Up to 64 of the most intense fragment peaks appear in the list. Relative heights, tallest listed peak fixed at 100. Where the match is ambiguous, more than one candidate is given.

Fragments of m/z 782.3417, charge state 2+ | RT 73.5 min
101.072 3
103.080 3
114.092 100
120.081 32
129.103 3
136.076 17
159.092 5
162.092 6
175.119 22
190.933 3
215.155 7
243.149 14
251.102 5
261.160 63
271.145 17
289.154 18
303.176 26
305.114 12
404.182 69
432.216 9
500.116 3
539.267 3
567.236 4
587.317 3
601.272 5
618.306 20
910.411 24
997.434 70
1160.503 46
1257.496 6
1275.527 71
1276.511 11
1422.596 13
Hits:
1) (+42.01)-VFDYSEYWEGAR | moderate
Identified fragments: 114.092 a1; 120.081 imm F; 136.076 imm Y; 159.092 imm W; 175.119 y1; 251.102 int YS; 261.160 a2; 271.145 b2-H2O; 289.154 b2; 303.176 y3; 404.182 b3; 432.216 y4; 567.236 b4; 601.272 y5-NH3; 618.306 y5; 910.411 y7; 997.434 y8; 1160.503 y9; 1275.527 y10; 1422.596 y11

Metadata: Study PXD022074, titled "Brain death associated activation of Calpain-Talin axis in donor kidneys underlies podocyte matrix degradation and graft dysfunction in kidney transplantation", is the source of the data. The sample was taken from Homo sapiens. Conditions of this sample: run type: fraction series; material: kidney cortex biopsy, pooled; fraction: gel slice 06. Digest: trypsin. For these measurements the instrument was Q Exactive HF.